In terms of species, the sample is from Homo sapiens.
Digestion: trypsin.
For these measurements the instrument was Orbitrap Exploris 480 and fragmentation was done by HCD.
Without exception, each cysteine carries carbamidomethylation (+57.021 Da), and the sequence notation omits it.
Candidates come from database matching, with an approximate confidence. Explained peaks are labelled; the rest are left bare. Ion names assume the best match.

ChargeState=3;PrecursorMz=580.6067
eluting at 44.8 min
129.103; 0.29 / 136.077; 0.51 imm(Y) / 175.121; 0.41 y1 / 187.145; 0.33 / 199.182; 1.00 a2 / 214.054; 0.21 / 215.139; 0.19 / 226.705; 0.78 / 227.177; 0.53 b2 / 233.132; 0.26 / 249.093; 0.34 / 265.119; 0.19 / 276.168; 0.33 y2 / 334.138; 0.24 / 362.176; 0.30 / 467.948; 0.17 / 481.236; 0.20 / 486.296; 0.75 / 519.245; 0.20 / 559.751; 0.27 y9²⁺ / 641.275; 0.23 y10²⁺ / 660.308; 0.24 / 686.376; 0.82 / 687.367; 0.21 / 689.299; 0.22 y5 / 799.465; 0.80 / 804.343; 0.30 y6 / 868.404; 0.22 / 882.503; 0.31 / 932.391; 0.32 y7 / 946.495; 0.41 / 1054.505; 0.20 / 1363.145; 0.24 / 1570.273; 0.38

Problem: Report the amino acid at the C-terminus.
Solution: The residue is arginine (R).

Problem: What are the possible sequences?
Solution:
1. ILMTYSVQDHM[Oxidation]ETR, 99%

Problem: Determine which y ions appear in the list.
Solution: y1, y2, y5, y6, y7, y9 and y10.

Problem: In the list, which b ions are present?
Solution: b2.

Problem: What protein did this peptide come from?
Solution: Tyrosine-protein kinase BAZ1B (BAZ1B, Q9UIG0), residues 756 to 769.

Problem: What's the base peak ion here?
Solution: m/z 199.182 represents a2, namely the first 2 residues (IL), charge 1+, minus CO.